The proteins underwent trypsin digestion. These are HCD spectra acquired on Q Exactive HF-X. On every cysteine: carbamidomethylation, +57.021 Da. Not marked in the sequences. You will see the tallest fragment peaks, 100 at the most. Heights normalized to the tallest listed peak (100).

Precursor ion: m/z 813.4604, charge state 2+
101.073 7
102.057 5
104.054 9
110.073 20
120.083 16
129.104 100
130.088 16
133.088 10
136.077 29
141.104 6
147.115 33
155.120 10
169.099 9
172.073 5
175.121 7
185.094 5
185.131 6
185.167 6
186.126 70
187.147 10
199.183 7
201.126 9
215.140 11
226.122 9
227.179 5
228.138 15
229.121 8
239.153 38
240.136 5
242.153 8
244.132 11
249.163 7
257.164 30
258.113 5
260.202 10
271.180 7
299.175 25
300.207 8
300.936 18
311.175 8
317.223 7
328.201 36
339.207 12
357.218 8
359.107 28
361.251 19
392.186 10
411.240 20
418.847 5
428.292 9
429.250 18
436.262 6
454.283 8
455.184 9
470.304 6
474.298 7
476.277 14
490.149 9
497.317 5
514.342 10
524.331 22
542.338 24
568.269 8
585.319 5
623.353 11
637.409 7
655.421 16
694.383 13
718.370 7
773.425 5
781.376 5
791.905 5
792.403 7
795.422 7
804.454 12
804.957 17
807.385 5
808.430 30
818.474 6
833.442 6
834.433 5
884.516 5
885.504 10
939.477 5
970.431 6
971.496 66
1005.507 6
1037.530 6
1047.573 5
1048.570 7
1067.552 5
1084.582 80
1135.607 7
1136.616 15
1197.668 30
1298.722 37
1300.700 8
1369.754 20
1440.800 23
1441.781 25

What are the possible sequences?
  GKAATILYNAFDTIK	0.99

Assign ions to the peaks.
147.115	y_1+
260.202	y_2+
361.251	y_3+
476.277	y_4+
623.353	y_5+
694.383	y_6+
808.430	y_7+
971.496	y_8+
1084.582	y_9+
1197.668	y_10+
1298.722	y_11+
1369.754	y_12+
1440.800	y_13+
186.126	b_2+
257.164	b_3+
328.201	b_4+
429.250	b_5+
542.338	b_6+
655.421	b_7+
129.104	y_1-H2O+
130.088	y_1-NH3+
1067.552	y_9-NH3+
169.099	b_2-NH3+
239.153	b_3-H2O+
240.136	b_3-NH3+
311.175	b_4-NH3+
411.240	b_5-H2O+
524.331	b_6-H2O+
637.409	b_7-H2O+
300.207	a_4+
514.342	a_6+
804.454	precursor-H2O++
187.147	int(TI-CO)
199.183	int(IL-CO)
215.140	int(TI)
226.122	int(AAT-H2O)
227.179	int(IL)
244.132	int(AAT)
271.180	int(KAA)
357.218	int(AATI)
120.083	Imm-F
136.077	Imm-Y
804.957	precursor-H2O++ iso1

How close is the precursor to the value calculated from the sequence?
Using the theoretical m/z of 813.4485, one obtains an error of +14.6 ppm.

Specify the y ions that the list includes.
y1, y2, y3, y4, y5, y6, y7, y8, y9, y10, y11, y12 and y13.

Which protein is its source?
Small ribosomal subunit protein uS7 (rpsG, A0AAW9K409, Carnobacterium maltaromaticum), residues 37 to 51.